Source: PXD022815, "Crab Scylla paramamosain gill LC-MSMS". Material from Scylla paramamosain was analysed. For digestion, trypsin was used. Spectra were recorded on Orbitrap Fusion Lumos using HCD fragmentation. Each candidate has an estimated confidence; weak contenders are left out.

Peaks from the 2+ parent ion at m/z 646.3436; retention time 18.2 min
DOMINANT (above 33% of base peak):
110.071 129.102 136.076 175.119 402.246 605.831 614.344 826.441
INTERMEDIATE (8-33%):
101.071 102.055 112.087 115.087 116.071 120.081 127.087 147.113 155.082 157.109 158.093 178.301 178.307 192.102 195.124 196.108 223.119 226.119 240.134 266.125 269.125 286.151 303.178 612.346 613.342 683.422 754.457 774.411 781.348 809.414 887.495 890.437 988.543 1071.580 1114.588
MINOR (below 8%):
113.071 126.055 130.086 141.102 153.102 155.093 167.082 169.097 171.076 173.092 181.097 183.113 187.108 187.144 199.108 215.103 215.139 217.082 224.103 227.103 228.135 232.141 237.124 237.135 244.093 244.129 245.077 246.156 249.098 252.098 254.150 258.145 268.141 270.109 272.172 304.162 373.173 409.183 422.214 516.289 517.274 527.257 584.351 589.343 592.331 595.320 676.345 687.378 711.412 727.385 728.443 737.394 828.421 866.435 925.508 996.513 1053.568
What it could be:
  RM(+15.99)TLSAVDVQR (99%)
Molecular formula: C52H94N18O18S
Calculated mass: 1290.6714 Da
Precursor mass error: +0.9 ppm
Matched intensity: 43%
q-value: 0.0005
Protein: Calponin-homology (CH) domain-containing protein (O3P69_019218, A0AAW0SWZ8)
Protein's organism: Scylla paramamosain
Measured neutral mass: 1290.673 Da
Stretches of unproven order: R1-M2
Peak annotations:
175.119 y1
303.178 y2
402.246 y3
517.274 y4
687.378 y6
774.411 y7
887.495 y8
988.543 y9
676.345 b6
890.437 b8
157.109 y1-H2O
158.093 y1-NH3
286.151 y2-NH3
1071.580 y10-CH4SO
612.346 b6-CH4SO
711.412 b7-CH4SO
826.441 b8-CH4SO
925.508 b9-CH4SO
1053.568 b10-CH4SO
614.344 precursor-CH4SO++
240.134 SAV-H2O internal
258.145 SAV internal
373.173 SAVD internal
101.071 Q immonium
112.087 R-NH3 immonium